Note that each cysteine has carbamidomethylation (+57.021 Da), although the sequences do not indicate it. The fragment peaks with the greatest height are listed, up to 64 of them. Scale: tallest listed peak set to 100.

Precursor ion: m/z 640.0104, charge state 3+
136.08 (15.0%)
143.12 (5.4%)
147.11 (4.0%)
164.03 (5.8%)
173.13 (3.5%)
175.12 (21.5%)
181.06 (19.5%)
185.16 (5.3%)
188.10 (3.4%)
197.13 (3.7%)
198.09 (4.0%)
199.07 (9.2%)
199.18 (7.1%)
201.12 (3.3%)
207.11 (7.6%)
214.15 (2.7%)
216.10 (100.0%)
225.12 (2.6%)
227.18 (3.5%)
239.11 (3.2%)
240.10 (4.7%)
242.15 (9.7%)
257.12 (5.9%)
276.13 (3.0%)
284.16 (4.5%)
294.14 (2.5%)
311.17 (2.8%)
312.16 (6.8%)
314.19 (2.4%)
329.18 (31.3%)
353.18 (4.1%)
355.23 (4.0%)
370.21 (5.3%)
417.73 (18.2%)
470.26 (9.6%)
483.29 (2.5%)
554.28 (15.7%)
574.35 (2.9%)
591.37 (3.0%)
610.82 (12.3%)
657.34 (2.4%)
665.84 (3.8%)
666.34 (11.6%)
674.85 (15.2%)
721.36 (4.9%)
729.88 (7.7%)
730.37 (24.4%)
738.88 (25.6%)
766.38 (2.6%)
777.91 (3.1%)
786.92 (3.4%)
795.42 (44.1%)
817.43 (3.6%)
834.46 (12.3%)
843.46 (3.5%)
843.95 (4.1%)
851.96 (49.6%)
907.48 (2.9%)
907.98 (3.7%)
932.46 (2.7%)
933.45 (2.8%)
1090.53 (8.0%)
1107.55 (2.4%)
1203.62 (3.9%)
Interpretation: SQLLQQLGTDNEFIRR
Probability: 0.99
Mods: none
Chemical formula: C82H136N26O27
Monoisotopic mass: 1917.0068 Da
Mass error: +1.3 ppm
Intensity explained: 80%
Bonds covered: 9 of 15
Observed mass: 1917.009 Da
Residues whose order the peaks leave open: S1-Q2, G8-D10, N11-E12, F13-R15
Fragment assignments:
136.08 (15.0%) ?
143.12 (5.4%) ?
147.11 (4.0%) ?
164.03 (5.8%) ?
173.13 (3.5%) ?
175.12 (21.5%) y1
181.06 (19.5%) ?
185.16 (5.3%) ?
188.10 (3.4%) a2
197.13 (3.7%) ?
198.09 (4.0%) b2-H2O
199.07 (9.2%) b2-NH3
199.18 (7.1%) int. LL-CO
201.12 (3.3%) ?
207.11 (7.6%) ?
214.15 (2.7%) int. QL-CO
216.10 (100.0%) b2
225.12 (2.6%) ?
227.18 (3.5%) int. LL
239.11 (3.2%) ?
240.10 (4.7%) ?
242.15 (9.7%) int. QL
257.12 (5.9%) int. QQ
276.13 (3.0%) ?
284.16 (4.5%) ?
294.14 (2.5%) ?
311.17 (2.8%) b3-H2O
312.16 (6.8%) b3-NH3
314.19 (2.4%) y2-NH3
329.18 (31.3%) b3
353.18 (4.1%) ?
355.23 (4.0%) int. QLL
370.21 (5.3%) int. LQQ
417.73 (18.2%) y6(2+)
470.26 (9.6%) ?
483.29 (2.5%) int. QLLQ
554.28 (15.7%) y9(2+)
574.35 (2.9%) y4-NH3
591.37 (3.0%) y4
610.82 (12.3%) y10(2+)
657.34 (2.4%) ?
665.84 (3.8%) y11-H2O(2+)
666.34 (11.6%) y11-NH3(2+)
674.85 (15.2%) y11(2+)
721.36 (4.9%) ?
729.88 (7.7%) y12-H2O(2+)
730.37 (24.4%) y12-NH3(2+)
738.88 (25.6%) y12(2+)
766.38 (2.6%) ?
777.91 (3.1%) ?
786.92 (3.4%) y13-NH3(2+)
795.42 (44.1%) y13(2+)
817.43 (3.6%) y6-NH3
834.46 (12.3%) y6
843.46 (3.5%) y14-NH3(2+)
843.95 (4.1%) y14-NH3(2+) 13C
851.96 (49.6%) y14(2+)
907.48 (2.9%) y15-NH3(2+)
907.98 (3.7%) y15-NH3(2+) 13C
932.46 (2.7%) y7-NH3
933.45 (2.8%) ?
1090.53 (8.0%) y9-NH3
1107.55 (2.4%) y9
1203.62 (3.9%) y10-NH3

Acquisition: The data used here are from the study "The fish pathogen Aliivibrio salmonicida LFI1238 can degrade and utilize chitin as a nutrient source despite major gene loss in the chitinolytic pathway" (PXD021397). Derived from Aliivibrio salmonicida LFI1238. The sample: strain: LFI1238; medium: minimal medium with 1% beta-chitin as sole carbon source; time: mid-exponential phase. Digestion protease: trypsin. Fragmentation by HCD; spectra measured on Q Exactive.